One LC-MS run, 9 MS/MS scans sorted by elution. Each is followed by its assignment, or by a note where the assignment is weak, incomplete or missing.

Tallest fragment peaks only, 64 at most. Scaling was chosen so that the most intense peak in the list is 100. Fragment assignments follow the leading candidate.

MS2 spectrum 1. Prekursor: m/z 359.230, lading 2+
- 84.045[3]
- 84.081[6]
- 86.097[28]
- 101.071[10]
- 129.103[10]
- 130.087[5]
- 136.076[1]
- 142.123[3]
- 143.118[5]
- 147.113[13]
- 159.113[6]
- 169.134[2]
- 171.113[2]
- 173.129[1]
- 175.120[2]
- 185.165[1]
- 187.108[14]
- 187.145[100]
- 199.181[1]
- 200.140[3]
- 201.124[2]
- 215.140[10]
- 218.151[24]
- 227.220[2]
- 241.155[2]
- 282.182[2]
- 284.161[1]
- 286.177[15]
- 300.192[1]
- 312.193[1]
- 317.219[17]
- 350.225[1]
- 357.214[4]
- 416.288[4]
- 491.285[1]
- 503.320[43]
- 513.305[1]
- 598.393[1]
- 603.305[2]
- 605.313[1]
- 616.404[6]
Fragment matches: 84.081 -> imm(K-NH3) | 86.097 -> imm(L/I) | 129.103 -> y1-H2O | 130.087 -> y1-NH3 | 143.118 -> int. VA-CO | 147.113 -> y1 | 159.113 -> int. SV-CO | 171.113 -> int. VA | 187.108 -> int. SV | 187.145 -> a2 | 200.140 -> y2-H2O | 201.124 -> y2-NH3 | 215.140 -> b2 | 218.151 -> y2 | 284.161 -> b3-H2O | 286.177 -> int. SVV | 300.192 -> y3-NH3 | 317.219 -> y3 | 350.225 -> precursor-H2O^2 | 357.214 -> int. SVVA | 416.288 -> y4 | 503.320 -> y5 | 598.393 -> y6-H2O | 616.404 -> y6
Call: TLSVVAK
Chance of being right: 98%
Calculated monoisotopic mass: 716.4432 Da | Order not fixed by the main ion series: none

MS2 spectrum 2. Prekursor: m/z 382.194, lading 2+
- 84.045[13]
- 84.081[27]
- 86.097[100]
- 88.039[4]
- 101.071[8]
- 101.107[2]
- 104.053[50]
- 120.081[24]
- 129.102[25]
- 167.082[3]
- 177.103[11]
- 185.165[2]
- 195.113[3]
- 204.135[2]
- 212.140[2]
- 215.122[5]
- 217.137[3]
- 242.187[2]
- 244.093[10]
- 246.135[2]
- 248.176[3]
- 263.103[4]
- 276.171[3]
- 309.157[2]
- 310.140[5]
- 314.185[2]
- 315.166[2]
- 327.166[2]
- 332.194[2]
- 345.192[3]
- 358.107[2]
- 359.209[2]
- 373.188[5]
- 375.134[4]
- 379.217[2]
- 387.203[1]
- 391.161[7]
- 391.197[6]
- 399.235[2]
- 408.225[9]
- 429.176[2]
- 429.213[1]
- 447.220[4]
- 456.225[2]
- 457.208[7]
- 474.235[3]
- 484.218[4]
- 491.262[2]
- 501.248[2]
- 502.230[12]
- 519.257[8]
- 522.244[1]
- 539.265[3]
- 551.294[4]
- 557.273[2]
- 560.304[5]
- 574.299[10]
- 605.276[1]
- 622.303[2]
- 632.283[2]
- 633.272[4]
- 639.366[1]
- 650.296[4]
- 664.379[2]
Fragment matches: no assignments
Call: unidentified

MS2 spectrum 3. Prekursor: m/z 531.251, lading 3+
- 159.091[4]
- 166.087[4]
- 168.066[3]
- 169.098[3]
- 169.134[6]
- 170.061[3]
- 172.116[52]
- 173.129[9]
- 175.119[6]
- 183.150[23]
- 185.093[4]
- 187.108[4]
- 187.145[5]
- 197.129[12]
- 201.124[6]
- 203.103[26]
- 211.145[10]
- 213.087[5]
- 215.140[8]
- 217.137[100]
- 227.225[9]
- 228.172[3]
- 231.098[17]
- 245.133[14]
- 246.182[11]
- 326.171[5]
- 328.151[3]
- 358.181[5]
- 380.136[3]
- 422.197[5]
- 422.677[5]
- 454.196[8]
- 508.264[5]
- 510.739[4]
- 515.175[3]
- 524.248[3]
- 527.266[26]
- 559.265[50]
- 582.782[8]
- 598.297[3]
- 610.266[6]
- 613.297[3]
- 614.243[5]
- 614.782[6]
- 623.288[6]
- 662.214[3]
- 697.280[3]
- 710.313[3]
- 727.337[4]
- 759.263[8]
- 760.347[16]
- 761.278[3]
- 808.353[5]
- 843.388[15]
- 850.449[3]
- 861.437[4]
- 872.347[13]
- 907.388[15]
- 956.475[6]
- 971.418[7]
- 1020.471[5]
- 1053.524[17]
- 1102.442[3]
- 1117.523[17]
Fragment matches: 217.137 -> a2 | 228.172 -> y2-H2O | 245.133 -> b2 | 246.182 -> y2 | 328.151 -> int. TEP | 358.181 -> int. PIM[+15.9949] | 422.197 -> y7-CH4SO^2 | 454.196 -> y7^2 | 508.264 -> y4 | 510.739 -> y8^2 | 515.175 -> int. HDC[+45.9877]I | 527.266 -> y9-CH4SO^2 | 559.265 -> y9^2 | 610.266 -> int. PIM[+15.9949]HD | 614.782 -> y10-H2O^2 | 623.288 -> y5 | 759.263 -> int. PIM[+15.9949]HDC[+45.9877] | 760.347 -> y6 | 843.388 -> y7-CH4SO | 907.388 -> y7 | 956.475 -> y8-CH4SO | 1020.471 -> y8 | 1053.524 -> y9-CH4SO | 1117.523 -> y9
Call: MLTEPIM[+15.9949]HDC[+45.9877]IVK
Chance of being right: 90%

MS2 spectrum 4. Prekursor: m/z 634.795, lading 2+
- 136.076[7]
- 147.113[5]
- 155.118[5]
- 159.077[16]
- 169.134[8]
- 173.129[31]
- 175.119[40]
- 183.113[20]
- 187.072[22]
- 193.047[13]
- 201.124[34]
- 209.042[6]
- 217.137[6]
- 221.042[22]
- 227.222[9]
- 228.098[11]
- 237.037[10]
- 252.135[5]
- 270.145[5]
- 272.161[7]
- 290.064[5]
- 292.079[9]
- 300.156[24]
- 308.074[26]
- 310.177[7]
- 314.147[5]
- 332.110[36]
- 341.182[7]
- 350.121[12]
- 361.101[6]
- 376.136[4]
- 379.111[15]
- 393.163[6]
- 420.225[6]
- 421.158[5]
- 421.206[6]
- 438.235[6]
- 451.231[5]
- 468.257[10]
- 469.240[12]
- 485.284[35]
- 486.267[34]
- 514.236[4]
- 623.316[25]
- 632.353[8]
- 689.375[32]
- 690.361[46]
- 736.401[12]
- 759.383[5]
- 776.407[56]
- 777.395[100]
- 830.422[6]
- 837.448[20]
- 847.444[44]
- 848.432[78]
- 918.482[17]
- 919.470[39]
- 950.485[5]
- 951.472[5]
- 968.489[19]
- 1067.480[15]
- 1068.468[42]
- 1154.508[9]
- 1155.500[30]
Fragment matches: no assignments
Call: unknown
Part of the spectrum fits: DAIMTIGQQYK, 2+, precursor 634.32. Ions: 147.113 -> y1 | 187.072 -> b2 | 300.156 -> b3 | 310.177 -> y2 | 438.235 -> y3 | 623.316 -> y5 | 736.401 -> y6 | 837.448 -> y7 | 968.489 -> y8

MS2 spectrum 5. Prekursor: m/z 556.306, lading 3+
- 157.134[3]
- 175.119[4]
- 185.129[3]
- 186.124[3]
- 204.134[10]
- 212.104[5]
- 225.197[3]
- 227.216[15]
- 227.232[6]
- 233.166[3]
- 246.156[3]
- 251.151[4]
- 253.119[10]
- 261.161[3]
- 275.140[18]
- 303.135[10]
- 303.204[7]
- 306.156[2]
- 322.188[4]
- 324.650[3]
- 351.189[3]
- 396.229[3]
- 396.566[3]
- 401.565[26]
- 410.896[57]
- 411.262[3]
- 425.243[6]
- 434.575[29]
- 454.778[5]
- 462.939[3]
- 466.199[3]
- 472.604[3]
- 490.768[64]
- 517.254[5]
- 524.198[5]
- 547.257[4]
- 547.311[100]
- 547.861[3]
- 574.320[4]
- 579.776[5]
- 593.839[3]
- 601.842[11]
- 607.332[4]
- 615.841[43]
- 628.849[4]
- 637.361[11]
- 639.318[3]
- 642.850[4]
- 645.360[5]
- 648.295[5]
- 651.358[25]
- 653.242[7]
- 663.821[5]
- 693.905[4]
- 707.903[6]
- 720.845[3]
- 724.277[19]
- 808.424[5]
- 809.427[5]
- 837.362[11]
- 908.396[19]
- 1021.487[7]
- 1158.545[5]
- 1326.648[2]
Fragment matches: no assignments
Call: no reliable match

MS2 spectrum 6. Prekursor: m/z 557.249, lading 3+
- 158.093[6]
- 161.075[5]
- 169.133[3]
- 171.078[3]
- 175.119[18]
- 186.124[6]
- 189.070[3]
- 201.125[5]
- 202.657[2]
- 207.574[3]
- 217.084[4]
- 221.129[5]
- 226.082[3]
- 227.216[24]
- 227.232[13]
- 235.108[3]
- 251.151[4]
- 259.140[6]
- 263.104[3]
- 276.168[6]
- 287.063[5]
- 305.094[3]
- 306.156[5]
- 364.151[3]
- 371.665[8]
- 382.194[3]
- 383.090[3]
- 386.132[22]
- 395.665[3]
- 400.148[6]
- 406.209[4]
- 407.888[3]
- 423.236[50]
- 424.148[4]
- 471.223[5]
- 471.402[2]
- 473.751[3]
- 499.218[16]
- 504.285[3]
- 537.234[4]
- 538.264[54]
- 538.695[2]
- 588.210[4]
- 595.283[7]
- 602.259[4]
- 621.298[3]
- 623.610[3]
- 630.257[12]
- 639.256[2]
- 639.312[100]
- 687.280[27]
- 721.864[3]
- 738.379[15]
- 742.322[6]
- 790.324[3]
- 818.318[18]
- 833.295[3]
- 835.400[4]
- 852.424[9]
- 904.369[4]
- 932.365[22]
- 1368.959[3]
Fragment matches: 158.093 -> y1-NH3 | 161.075 -> int. MG-CO | 175.119 -> y1 | 189.070 -> int. MG | 201.125 -> int. VT | 217.084 -> int. TD | 235.108 -> int. DF-CO | 251.151 -> int. HL | 259.140 -> y2-NH3 | 263.104 -> int. DF | 276.168 -> y2 | 287.063 -> int. C[+45.9877]H | 364.151 -> int. TDF | 382.194 -> int. HLM | 386.132 -> b3 | 400.148 -> int. C[+45.9877]HL | 406.209 -> y3-NH3 | 423.236 -> y3 | 471.223 -> a4 | 499.218 -> b4 | 538.264 -> y4 | 602.259 -> a5 | 621.298 -> y5-H2O | 630.257 -> b5 | 639.312 -> y5 | 687.280 -> b6 | 738.379 -> y6 | 790.324 -> a7 | 818.318 -> b7 | 835.400 -> y7-NH3 | 852.424 -> y7 | 904.369 -> a8 | 932.365 -> b8
Call: VC[+45.9877]HLMGMNVTDFTR
Chance of being right: 90%

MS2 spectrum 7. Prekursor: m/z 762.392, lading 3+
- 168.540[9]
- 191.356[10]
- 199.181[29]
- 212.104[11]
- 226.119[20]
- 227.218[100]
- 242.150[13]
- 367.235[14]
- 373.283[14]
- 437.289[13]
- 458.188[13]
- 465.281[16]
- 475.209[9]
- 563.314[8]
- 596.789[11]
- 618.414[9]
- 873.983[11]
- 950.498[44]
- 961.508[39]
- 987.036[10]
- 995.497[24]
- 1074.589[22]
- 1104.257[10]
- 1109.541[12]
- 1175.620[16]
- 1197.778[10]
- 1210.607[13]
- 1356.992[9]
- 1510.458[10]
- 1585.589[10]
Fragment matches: no assignments
Call: not identified

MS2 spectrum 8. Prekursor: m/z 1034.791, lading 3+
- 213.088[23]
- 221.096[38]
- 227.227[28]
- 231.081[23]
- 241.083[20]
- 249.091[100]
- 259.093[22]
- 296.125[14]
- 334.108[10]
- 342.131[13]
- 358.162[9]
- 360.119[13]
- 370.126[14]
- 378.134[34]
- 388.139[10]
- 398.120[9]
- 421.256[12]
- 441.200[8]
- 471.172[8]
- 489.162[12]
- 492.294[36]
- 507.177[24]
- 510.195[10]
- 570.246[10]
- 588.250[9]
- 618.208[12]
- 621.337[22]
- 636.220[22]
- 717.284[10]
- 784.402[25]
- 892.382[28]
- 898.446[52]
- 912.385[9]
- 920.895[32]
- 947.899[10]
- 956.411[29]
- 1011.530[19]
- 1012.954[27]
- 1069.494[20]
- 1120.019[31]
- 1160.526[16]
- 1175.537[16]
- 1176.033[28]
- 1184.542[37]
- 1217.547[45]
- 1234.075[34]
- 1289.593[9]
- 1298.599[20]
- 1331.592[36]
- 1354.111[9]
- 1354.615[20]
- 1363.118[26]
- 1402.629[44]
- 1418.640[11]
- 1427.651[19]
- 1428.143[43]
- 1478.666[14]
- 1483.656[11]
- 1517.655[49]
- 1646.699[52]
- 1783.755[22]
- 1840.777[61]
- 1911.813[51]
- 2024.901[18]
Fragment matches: 221.096 -> a2 | 231.081 -> b2-H2O | 241.083 -> int. EE-H2O | 249.091 -> b2 | 259.093 -> int. EE | 358.162 -> int. EEV | 360.119 -> b3-H2O | 370.126 -> int. EEE-H2O | 378.134 -> b3 | 388.139 -> int. EEE | 421.256 -> y3 | 489.162 -> b4-H2O | 492.294 -> y4 | 507.177 -> b4 | 618.208 -> b5-H2O | 621.337 -> y5 | 636.220 -> b5 | 717.284 -> b6-H2O | 784.402 -> y6 | 892.382 -> y15^2 | 898.446 -> y7 | 912.385 -> y16-NH3^2 | 920.895 -> y16^2 | 947.899 -> y17-NH3^2 | 956.411 -> y17^2 | 1011.530 -> y8 | 1012.954 -> y18^2 | 1069.494 -> y19^2 | 1120.019 -> y20^2 | 1160.526 -> y9 | 1175.537 -> y21-H2O^2 | 1176.033 -> y21-NH3^2 | 1184.542 -> y21^2 | 1217.547 -> y10 | 1234.075 -> y22^2 | 1289.593 -> y23-H2O^2 | 1298.599 -> y23^2 | 1331.592 -> y11 | 1354.111 -> y24-H2O^2 | 1354.615 -> y24-NH3^2 | 1363.118 -> y24^2 | 1402.629 -> y12 | 1418.640 -> y25-H2O^2 | 1427.651 -> y25^2 | 1428.143 -> y25^2 13C | 1517.655 -> y13 | 1646.699 -> y14 | 1783.755 -> y15 | 1840.777 -> y16 | 1911.813 -> y17 | 2024.901 -> y18
Call: M[+15.9949]TEEEVETLLAGHEDANGC[+45.9877]INYEAFVR
Chance of being right: 90%

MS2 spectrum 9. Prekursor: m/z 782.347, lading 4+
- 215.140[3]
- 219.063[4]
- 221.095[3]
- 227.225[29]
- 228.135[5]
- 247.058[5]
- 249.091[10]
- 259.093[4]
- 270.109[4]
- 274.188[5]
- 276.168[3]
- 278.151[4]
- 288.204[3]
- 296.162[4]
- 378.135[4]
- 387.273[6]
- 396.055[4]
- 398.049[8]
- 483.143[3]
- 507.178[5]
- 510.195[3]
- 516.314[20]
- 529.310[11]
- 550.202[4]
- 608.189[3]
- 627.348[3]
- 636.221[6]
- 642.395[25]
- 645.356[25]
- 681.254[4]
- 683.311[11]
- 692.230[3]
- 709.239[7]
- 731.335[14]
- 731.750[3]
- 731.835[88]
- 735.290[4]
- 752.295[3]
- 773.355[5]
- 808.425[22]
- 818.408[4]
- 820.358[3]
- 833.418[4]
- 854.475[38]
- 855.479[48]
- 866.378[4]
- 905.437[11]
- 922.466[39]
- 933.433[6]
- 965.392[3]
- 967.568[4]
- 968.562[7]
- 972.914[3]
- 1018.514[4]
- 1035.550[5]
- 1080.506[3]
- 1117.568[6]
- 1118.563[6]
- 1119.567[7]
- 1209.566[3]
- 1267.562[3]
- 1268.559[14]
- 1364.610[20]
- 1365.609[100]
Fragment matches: 221.095 -> a2 | 249.091 -> b2 | 274.188 -> y2 | 378.135 -> b3 | 387.273 -> y3 | 507.178 -> b4 | 516.314 -> y4 | 627.348 -> y5-H2O | 636.221 -> b5 | 645.356 -> y5 | 735.290 -> b6 | 808.425 -> y6 | 905.437 -> y7-NH3 | 922.466 -> y7 | 1018.514 -> y8-NH3 | 1035.550 -> y8
Call: M[+15.9949]TEEEVETLLAGHEDANGC[+45.9877]INYEELVR
Chance of being right: 90%

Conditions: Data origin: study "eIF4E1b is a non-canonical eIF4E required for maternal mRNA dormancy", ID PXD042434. organism=Danio rerio. Protease: trypsin. Precursors were fragmented using HCD.